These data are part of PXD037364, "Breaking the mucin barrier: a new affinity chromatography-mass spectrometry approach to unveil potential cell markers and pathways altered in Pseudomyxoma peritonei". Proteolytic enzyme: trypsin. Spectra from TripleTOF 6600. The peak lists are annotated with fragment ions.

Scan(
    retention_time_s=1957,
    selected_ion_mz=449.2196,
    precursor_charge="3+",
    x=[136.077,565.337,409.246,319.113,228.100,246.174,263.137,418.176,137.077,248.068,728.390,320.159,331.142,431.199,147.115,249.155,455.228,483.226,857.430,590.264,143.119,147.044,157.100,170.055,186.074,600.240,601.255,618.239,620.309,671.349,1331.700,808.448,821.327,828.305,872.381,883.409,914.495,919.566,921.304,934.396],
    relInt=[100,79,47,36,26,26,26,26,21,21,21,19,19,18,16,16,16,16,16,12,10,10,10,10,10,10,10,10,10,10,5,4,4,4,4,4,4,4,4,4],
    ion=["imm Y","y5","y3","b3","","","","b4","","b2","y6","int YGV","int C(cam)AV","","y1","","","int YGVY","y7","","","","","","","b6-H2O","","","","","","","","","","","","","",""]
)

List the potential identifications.
SC(cam)AVAEYGVYVK
Confidence in the match: 99%

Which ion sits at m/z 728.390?
m/z 728.390: y6, the last 6 residues (YGVYVK), charge 1+.